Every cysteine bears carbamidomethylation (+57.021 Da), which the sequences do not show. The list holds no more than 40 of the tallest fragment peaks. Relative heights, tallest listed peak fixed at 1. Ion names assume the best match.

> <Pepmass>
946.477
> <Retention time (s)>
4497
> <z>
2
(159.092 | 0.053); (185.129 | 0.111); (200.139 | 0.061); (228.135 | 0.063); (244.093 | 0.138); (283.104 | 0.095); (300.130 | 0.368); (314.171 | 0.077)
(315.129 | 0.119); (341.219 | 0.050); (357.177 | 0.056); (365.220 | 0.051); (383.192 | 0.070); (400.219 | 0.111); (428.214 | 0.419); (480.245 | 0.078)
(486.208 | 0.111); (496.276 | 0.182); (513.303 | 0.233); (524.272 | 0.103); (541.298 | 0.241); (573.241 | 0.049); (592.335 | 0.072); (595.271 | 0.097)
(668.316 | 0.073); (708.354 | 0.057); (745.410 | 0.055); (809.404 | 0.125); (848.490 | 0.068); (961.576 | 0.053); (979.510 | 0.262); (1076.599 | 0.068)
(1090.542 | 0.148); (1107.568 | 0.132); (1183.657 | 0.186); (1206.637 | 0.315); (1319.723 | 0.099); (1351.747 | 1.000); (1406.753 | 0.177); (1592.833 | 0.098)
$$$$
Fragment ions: y3 +FAK (365.220) | y4 +D (480.245) | y5 +D (595.271) | y6 +I (708.354) | y7 +T (809.404) | y9 +GL (979.510) | y10 +Q (1107.568) | y11 +V (1206.637) | y12 +I (1319.723) | y13 +S (1406.753) | y14 +W (1592.833) | b3 +NGQ (300.130) | b4 +W (486.208) | b5 +S (573.241) | y2-H2O (200.139) | y10-NH3 (1090.542) | b3-NH3 (283.104) | b6-H2O (668.316) | VQ internal (228.135) | IVQ internal (341.219) | QGLT internal (400.219) | imm W (159.092)
Match: NGQWSIVQGLTIDDFAK
Probability: 90%
Theoretical neutral mass: 1890.9476 Da | Explained intensity: 45% | Bonds covered: 11 of 16 | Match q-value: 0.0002 | Precursor neutral mass: 1890.939 Da | Order taken from the database: N1-Q3, G9-L10, F15-K17
Likely co-fragmented peptide: LAENIPAPEVIQLLDEK (2+), giving b2 (185.129) | b3 (314.171) | b4 (428.214) | b5 (541.298) | y6 (745.410) | y10 (1183.657) | y12 (1351.747)

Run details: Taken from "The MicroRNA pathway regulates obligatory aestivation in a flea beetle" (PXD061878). The origin of the sample is Psylliodes chrysocephalus. The protease used was trypsin. These are HCD spectra acquired on Q Exactive.